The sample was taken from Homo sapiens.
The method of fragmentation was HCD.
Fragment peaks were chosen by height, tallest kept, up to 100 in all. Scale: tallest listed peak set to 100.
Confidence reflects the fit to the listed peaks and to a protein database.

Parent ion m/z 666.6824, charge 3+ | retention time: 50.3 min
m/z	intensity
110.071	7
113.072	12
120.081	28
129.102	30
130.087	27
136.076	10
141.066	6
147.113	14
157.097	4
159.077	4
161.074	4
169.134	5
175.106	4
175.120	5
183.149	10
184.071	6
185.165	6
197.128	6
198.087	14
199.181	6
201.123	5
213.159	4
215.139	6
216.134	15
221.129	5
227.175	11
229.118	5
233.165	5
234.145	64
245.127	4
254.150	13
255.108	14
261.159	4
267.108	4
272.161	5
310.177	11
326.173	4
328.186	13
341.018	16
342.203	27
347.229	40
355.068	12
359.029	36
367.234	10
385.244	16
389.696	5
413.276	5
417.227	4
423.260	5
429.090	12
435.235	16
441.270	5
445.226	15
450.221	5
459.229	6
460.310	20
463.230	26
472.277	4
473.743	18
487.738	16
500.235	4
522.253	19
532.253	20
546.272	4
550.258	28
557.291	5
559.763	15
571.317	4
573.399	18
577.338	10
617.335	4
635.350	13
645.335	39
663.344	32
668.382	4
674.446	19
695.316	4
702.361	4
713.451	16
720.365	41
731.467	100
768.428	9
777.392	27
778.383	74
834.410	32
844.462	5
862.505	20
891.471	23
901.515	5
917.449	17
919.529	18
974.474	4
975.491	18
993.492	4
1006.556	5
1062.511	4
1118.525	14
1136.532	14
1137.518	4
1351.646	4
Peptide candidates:
* (-17.03)-QLTHSLGGGTGSGMGTLLISK - tentative, 50%
* (-17.03)-QLTHSLGGGTGSGMGTLLLSK - tentative, 50%
The sequence fits with Ile and with Leu.
Peak assignments under the best match:
imm. H: 110.071
y1-H2O: 129.102
y1-NH3: 130.087
internal GT-H2O: 141.066
y1: 147.113
internal GT: 159.077
a2: 197.128
internal LL-CO: 199.181
internal SL: 201.123
internal LT: 215.139
y2-H2O: 216.134
internal LL: 227.175
y2: 234.145
internal GTL-H2O: 254.150
internal GTL: 272.161
b3: 326.173
y3: 347.229
internal GTLL: 385.244
a4: 435.235
b4-H2O: 445.226
b10-H2O++: 459.229
y4: 460.310
b4: 463.230
b11-H2O++: 487.738
b5-H2O: 532.253
b5: 550.258
b13-H2O++: 559.763
y5: 573.399
a6: 635.350
b6-H2O: 645.335
b6: 663.344
y6: 674.446
b7-H2O: 702.361
y7-H2O: 713.451
b7: 720.365
y7: 731.467
b8: 777.392
b9: 834.410
y8: 862.505
y9-H2O: 901.515
b10-H2O: 917.449
y9: 919.529
b11-H2O: 974.474
y10: 1006.556
b13-H2O: 1118.525
b13: 1136.532